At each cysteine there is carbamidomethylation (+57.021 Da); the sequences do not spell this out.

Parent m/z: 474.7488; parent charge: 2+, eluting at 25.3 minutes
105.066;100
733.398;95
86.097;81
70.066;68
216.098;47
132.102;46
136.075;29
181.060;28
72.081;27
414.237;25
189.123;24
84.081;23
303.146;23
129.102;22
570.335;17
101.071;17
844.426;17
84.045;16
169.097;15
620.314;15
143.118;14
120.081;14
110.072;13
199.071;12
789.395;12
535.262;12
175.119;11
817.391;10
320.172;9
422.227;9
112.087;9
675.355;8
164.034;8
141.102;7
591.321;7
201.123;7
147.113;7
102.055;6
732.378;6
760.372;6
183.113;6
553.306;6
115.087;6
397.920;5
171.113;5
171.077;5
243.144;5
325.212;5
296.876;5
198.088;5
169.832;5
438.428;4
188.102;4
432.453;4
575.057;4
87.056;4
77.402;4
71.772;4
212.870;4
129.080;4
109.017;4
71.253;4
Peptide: SQYRPAGGL
Estimated probability: 98%
Modifications: none | Molecular formula: C41H65N13O13 | Error: +0.6 ppm | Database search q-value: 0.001 | Protein match: Dentin matrix acidic phosphoprotein 1 (Dmp1, P98193) | Protein positions: 65-73 | Precursor neutral mass: 947.483 Da
Fragment assignments:
105.066;100 "unassigned"
733.398;95 "y7"
86.097;81 "Imm-L/I"
70.066;68 "Imm-P"
216.098;47 "b2"
132.102;46 "y1"
136.075;29 "Imm-Y"
181.060;28 "unassigned"
72.081;27 "unassigned"
414.237;25 "y5"
189.123;24 "y2"
84.081;23 "unassigned"
303.146;23 "unassigned"
129.102;22 "unassigned"
570.335;17 "y6"
101.071;17 "Imm-Q"
844.426;17 "y8-NH3"
84.045;16 "Imm-Q-NH3"
169.097;15 "int(PA)"
620.314;15 "unassigned"
143.118;14 "unassigned"
120.081;14 "unassigned"
110.072;13 "unassigned"
199.071;12 "b2-NH3"
789.395;12 "a8"
535.262;12 "b4"
175.119;11 "unassigned"
817.391;10 "b8"
320.172;9 "int(YR)"
422.227;9 "unassigned"
112.087;9 "Imm-R-NH3"
675.355;8 "unassigned"
164.034;8 "unassigned"
141.102;7 "int(PA-CO)"
591.321;7 "unassigned"
201.123;7 "unassigned"
147.113;7 "unassigned"
102.055;6 "unassigned"
732.378;6 "a7"
760.372;6 "b7"
183.113;6 "unassigned"
553.306;6 "y6-NH3"
115.087;6 "unassigned"
397.920;5 "unassigned"
171.113;5 "y2-H2O"
171.077;5 "unassigned"
243.144;5 "unassigned"
325.212;5 "unassigned"
296.876;5 "unassigned"
198.088;5 "b2-H2O"
169.832;5 "unassigned"
438.428;4 "unassigned"
188.102;4 "a2"
432.453;4 "unassigned"
575.057;4 "unassigned"
87.056;4 "unassigned"
77.402;4 "unassigned"
71.772;4 "unassigned"
212.870;4 "unassigned"
129.080;4 "unassigned"
109.017;4 "unassigned"
71.253;4 "unassigned"

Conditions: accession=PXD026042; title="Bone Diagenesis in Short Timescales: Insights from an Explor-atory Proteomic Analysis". The sample analysed here came from Rattus rattus. The protease here was trypsin. Mass spectrometer used: Q Exactive HF.